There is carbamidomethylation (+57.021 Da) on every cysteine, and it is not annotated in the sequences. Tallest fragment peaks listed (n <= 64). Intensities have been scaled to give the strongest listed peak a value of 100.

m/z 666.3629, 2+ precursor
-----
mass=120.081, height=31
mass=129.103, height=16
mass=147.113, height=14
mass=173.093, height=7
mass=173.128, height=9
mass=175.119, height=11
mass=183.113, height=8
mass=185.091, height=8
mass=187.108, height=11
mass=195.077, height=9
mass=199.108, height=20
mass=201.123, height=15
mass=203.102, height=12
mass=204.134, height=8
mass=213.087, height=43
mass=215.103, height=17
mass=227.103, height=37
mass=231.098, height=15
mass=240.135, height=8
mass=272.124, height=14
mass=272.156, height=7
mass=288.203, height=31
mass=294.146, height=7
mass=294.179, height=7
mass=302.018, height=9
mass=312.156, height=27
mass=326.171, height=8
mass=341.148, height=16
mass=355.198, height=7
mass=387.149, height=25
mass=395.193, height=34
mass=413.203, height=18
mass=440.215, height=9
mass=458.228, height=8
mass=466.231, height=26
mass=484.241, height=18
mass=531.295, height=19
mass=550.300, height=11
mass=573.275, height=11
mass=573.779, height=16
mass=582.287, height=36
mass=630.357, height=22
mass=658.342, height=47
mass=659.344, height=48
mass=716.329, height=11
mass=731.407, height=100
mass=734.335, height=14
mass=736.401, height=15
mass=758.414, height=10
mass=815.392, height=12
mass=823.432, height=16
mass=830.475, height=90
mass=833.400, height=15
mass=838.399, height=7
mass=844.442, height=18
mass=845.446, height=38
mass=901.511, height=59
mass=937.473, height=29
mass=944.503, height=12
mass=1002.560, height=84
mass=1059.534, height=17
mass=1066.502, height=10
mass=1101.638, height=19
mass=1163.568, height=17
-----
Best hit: ETVTAVTVQDLR (prob. 99%)
Monoisotopic mass: 1330.7092 Da
Precursor error: +1.5 ppm
Protein match: Titin (TTN, Q8WZ42)
Location: 30649-30660
Organism: Homo sapiens
Measured neutral mass: 1330.711 Da
Order not fixed by the main ion series: E1-T2, Q9-D10
Peak labels:
m/z 731.407: y6
m/z 830.475: y7
m/z 1002.560: y9
m/z 901.511: y8
m/z 213.087: b2-18
m/z 288.203: y2
m/z 312.156: b3-18
m/z 630.357: y5
m/z 1101.638: y10
m/z 531.295: y4
m/z 413.203: b4-18
m/z 484.241: b5-18
m/z 201.123: internal TV
m/z 231.098: b2
m/z 203.102: a2
m/z 175.119: y1
m/z 173.128: internal TV-28
m/z 183.113: internal TV-18
m/z 173.093: internal TA
Probable co-eluting peptide: EKEEFAVPENSSVQQFK (3+, m/z 665.99): y1 147.113, y2 294.179, y4 550.300, b6 734.335, y6 736.401, y7 823.432, b7 833.400, y8 937.473, y10 1163.568

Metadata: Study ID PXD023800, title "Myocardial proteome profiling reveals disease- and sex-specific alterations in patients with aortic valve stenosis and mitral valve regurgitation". Organism: Homo sapiens. Left ventricular myocardial biopsies from patients with aortic valve stenosis, mitral valve regurgitation and healthy donor hearts were profiled by label-free proteomics to find disease- and sex-specific protein changes. Individual samples were measured on an Orbitrap Fusion, and a pooled reference peptide mix from all groups was measured on a Q Exactive HF-X. Digested with trypsin. Fragmentation was carried out by HCD.